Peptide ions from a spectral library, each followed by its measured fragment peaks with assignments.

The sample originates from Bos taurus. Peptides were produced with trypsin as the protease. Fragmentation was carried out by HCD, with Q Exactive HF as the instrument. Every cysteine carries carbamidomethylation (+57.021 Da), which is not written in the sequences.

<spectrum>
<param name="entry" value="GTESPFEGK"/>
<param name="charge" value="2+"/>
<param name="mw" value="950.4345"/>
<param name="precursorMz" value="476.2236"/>
<mz>855.409 837.394 793.372 762.414 749.396 742.411 708.365 692.347 664.329 620.346 614.362 591.297 579.323 577.299 549.316 467.730 420.235 416.247 413.882 413.547 409.220 402.246 363.189 338.183 314.098 289.152 261.123 233.129 217.069 215.140 204.135 199.071 187.072 183.150 175.119 175.071 159.076 147.113 143.118 141.065</mz>
<RelativeIntensity>77 18 33 24 22 53 26 100 51 57 50 17 47 63 38 39 70 26 21 19 68 17 33 17 17 19 26 92 43 17 27 23 22 17 40 19 68 42 22 33</RelativeIntensity>
<assignment>"" "" "y7" "" "" "" "" "" "y6" "" "" "" "" "y5" "" "" "" "" "" "" "" "" "" "" "" "y5^2" "" "" "" "" "y2" "" "" "" "" "" "b2" "y1" "" "b2-18"</assignment>
</spectrum>
Posterior probability: 99%

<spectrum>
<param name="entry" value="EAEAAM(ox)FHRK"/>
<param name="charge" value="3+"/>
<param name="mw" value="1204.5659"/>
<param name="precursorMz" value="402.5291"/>
<mz>587.342 536.259 507.273 503.249 494.249 471.250 462.247 440.276 438.729 422.214 406.732 371.212 367.694 336.195 330.503 324.402 312.120 303.998 239.144 216.937 216.902 216.866 216.709 216.686 216.664 216.602 201.089 185.081 183.076 175.119 173.092 157.014 155.350 155.082</mz>
<RelativeIntensity>21 9 8 12 61 10 57 18 59 16 30 30 19 9 10 8 14 15 8 33 16 10 25 49 24 8 12 23 41 11 21 15 7 100</RelativeIntensity>
<assignment>"y4" "" "" "y8^2" "y8-18^2" "y8-64^2" "" "y3" "y7^2" "" "y7-64^2" "" "y5^2" "" "" "" "b3-18" "" "" "" "" "" "" "" "" "" "b2" "" "b2-18" "" "a2" "" "" ""</assignment>
</spectrum>
Posterior probability: 99%

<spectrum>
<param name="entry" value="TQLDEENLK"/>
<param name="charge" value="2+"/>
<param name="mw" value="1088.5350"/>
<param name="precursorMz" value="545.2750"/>
<mz>990.406 951.482 944.463 896.440 877.432 875.380 860.439 847.432 779.365 765.395 747.357 746.331 712.317 666.289 632.335 602.330 535.773 528.318 526.249 488.744 399.226 371.229 363.188 345.227 331.236 328.199 310.176 303.177 300.157 286.141 258.146 230.113 216.632 215.103 212.104 195.091 187.107 175.119 169.097 147.113</mz>
<RelativeIntensity>66 35 17 22 16 100 77 17 33 31 41 15 70 17 25 31 16 16 30 42 16 18 26 14 19 19 28 17 18 35 14 52 62 49 20 31 40 48 30 49</RelativeIntensity>
<assignment>"" "" "" "" "" "" "y7" "" "" "" "y6" "" "" "" "y5" "" "" "" "" "" "" "" "" "" "" "" "" "" "" "" "" "b2" "" "" "b2-18" "" "" "" "" "y1"</assignment>
</spectrum>
Posterior probability: 99%